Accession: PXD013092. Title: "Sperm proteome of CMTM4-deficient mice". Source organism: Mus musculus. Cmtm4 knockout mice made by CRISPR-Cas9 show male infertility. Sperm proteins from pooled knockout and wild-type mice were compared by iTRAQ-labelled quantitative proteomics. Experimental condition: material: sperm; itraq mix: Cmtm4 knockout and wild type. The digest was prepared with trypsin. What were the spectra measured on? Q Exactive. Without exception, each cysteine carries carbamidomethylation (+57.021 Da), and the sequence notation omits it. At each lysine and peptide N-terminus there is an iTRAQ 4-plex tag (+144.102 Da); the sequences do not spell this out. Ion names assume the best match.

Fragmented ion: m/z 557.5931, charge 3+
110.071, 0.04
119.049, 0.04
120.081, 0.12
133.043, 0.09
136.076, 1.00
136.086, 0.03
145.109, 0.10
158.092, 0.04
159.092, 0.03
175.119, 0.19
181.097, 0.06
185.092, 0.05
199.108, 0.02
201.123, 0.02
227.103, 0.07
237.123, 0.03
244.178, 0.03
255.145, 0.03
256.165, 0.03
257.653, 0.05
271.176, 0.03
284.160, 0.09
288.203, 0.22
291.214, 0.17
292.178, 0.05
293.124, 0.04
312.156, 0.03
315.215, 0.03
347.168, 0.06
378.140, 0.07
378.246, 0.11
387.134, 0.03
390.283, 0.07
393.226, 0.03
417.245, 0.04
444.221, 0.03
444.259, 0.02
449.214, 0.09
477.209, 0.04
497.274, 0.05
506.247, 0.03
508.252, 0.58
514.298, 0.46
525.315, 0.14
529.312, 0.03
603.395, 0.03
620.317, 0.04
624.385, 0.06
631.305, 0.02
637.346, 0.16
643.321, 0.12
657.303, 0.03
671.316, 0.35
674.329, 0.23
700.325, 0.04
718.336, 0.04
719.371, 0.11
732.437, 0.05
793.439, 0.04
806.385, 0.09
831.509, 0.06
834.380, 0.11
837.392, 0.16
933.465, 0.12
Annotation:
y1: 175.119
y2: 288.203
y3: 417.245
y4: 514.298
y4++: 257.653
y5: 674.329
y6: 837.392
b1: 292.178
b2: 393.226
b3: 508.252
b4: 671.316
b5: 834.380
y1-NH3: 158.092
y2-NH3: 271.176
y4-NH3: 497.274
y5-NH3: 657.303
a4: 643.321
a5: 806.385
int. PE-CO: 199.108
int. PE: 227.103
int. CPE: 387.134
imm. F: 120.081
imm. C(cam): 133.043
imm. Y: 136.076
whole tag: 145.109
Top hit: FTDYYYCPELR
Reliability: 99%
Mods: only the fixed ones; Calculated mass: 1669.7568 Da; Explained intensity: 66%; Bonds covered: 10 of 10; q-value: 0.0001; Measured neutral mass: 1669.757 Da